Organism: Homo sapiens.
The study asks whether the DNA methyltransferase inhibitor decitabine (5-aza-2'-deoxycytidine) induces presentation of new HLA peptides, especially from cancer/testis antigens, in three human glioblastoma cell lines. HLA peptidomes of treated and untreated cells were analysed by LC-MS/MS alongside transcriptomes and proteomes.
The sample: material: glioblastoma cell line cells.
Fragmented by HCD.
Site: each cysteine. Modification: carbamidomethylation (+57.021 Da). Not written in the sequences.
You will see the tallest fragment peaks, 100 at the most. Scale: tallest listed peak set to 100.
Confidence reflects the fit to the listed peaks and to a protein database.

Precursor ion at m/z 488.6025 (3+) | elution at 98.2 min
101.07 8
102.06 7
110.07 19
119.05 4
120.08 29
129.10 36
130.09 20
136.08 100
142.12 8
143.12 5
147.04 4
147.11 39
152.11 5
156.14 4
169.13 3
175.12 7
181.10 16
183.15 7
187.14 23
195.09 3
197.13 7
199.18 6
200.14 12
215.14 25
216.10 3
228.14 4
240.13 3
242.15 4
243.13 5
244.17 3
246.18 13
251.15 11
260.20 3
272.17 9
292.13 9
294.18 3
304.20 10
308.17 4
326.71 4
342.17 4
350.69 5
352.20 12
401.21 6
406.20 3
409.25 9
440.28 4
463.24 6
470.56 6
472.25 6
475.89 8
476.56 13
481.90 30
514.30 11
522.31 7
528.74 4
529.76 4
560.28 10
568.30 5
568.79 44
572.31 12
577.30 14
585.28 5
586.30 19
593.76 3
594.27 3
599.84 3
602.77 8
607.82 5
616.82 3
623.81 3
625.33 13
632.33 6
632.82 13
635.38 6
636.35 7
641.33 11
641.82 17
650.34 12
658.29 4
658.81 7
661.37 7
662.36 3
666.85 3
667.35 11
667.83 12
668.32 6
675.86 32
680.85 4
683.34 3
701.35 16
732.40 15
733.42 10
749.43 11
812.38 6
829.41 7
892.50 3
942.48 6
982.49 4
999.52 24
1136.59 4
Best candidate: LTLHGLQQ[Deamidated]YYVK
Confidence: 0.98
Other possibilities: -
Precursor mass error: +2.5 ppm
Matched intensity: 53%
Order not shown by the fragments: G5-L6
Matched peaks:
  147.11 y1
  246.18 y2
  409.25 y3
  572.31 y4
  701.35 y5
  829.41 y6
  999.52 y8
  568.79 y9++
  625.33 y10++
  675.86 y11++
  215.14 b2
  635.38 b6
  892.50 b8
  129.10 y1-H2O
  130.09 y1-NH3
  812.38 y6-NH3
  982.49 y8-NH3
  560.28 y9-NH3++
  616.82 y10-NH3++
  666.85 y11-H2O++
  667.35 y11-NH3++
  197.13 b2-H2O
  650.34 b11-H2O++
  187.14 a2
  732.40 p++
  195.09 int. HG
  242.15 int. LQ
  251.15 int. LH
  308.17 int. LHG
  352.20 int. TLH
  101.07 immonium Q
  110.07 immonium H
  136.08 immonium Y